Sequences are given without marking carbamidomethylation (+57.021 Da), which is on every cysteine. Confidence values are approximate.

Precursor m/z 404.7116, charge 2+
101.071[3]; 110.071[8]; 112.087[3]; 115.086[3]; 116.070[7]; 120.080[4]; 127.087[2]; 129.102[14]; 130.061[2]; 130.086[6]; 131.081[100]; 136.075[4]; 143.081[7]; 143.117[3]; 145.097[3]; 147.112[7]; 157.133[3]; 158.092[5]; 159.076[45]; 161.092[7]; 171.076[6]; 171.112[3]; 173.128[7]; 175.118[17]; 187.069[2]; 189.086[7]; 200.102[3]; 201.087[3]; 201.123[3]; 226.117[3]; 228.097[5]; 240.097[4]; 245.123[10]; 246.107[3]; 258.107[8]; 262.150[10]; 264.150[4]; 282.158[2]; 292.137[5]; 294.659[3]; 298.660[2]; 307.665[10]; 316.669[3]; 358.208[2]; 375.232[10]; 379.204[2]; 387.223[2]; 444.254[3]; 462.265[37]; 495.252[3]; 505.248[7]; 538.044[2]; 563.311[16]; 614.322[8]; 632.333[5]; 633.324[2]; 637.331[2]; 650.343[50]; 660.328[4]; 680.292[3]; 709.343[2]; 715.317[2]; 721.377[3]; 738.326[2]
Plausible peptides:
- SASTSISR: 99%
Mods: none; Chemical formula: C31H57N11O14; Monoisotopic mass: 807.4086 Da; Precursor mass error: +0.0 ppm; Intensity explained: 68%; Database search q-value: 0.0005; Precursor neutral mass: 807.409 Da; Order not shown by the fragments: none
Fragment ions:
101.071[3] <?>; 110.071[8] <?>; 112.087[3] <R-NH3 immonium>; 115.086[3] <?>; 116.070[7] <?>; 120.080[4] <?>; 127.087[2] <?>; 129.102[14] <?>; 130.061[2] <?>; 130.086[6] <?>; 131.081[100] <a2>; 136.075[4] <?>; 143.081[7] <?>; 143.117[3] <?>; 145.097[3] <?>; 147.112[7] <?>; 157.133[3] <?>; 158.092[5] <y1-NH3>; 159.076[45] <b2>; 161.092[7] <int ST-CO>; 171.076[6] <int ST-H2O>; 171.112[3] <?>; 173.128[7] <int SI-CO>; 175.118[17] <y1>; 187.069[2] <?>; 189.086[7] <int ST>; 200.102[3] <?>; 201.087[3] <?>; 201.123[3] <int SI>; 226.117[3] <?>; 228.097[5] <b3-H2O>; 240.097[4] <?>; 245.123[10] <y2-NH3>; 246.107[3] <b3>; 258.107[8] <?>; 262.150[10] <y2>; 264.150[4] <?>; 282.158[2] <y5²⁺>; 292.137[5] <?>; 294.659[3] <?>; 298.660[2] <?>; 307.665[10] <?>; 316.669[3] <y6-H2O²⁺>; 358.208[2] <y3-NH3>; 375.232[10] <y3>; 379.204[2] <?>; 387.223[2] <?>; 444.254[3] <y4-H2O>; 462.265[37] <y4>; 495.252[3] <?>; 505.248[7] <?>; 538.044[2] <?>; 563.311[16] <y5>; 614.322[8] <?>; 632.333[5] <y6-H2O>; 633.324[2] <?>; 637.331[2] <?>; 650.343[50] <y6>; 660.328[4] <?>; 680.292[3] <?>; 709.343[2] <?>; 715.317[2] <?>; 721.377[3] <y7>; 738.326[2] <?>

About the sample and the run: Enzyme: trypsin. These are HCD spectra acquired on Q Exactive.